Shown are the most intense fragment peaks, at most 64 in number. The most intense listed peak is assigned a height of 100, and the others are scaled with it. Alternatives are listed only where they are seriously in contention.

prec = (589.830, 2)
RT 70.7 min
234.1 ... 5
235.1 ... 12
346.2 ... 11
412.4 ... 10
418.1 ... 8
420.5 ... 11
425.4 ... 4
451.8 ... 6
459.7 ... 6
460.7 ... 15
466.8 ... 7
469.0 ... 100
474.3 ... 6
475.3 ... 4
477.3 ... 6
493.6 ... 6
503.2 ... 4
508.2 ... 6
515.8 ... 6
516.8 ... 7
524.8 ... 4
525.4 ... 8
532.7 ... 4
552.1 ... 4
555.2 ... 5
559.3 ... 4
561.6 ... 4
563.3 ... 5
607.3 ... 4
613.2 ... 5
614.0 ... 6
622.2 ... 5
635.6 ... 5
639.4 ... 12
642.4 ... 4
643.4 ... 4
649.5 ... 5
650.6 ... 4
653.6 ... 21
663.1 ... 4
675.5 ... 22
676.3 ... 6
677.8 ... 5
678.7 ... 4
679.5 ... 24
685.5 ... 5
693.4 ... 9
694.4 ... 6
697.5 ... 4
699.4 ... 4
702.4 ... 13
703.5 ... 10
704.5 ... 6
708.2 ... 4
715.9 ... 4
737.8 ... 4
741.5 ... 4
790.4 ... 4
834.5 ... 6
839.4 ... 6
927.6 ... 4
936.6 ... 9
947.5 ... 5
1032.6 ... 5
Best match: [Acetyl]-SIPHINKLSQ
Conf.: almost certain
Alternative assignments: none close
Elemental formula: C52H87N15O16; Matched intensity: 32%; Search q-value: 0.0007; Protein match: D-arabinono-1,4-lactone oxidase (alo1, Q9HDX8); Protein positions: 2-11; Organism: Schizosaccharomyces pombe; Precursor neutral mass: 1177.645 Da
Interpreted peaks: 469.0 is y8++, 702.4 is y6, 420.5 is y7++, 936.6 is y8, 525.4 is y9++, 477.3 is b4, 839.4 is y7, 234.1 is y2, 685.5 is y6-NH3, 927.6 is b8-H2O

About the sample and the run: Species sampled: Schizosaccharomyces pombe OY26. Cleavage enzyme: Asp-N. Acquisition details: instrument LTQ Orbitrap Elite, fragmentation CID. Fragment masses are of low resolution, good to about 0.5 m/z.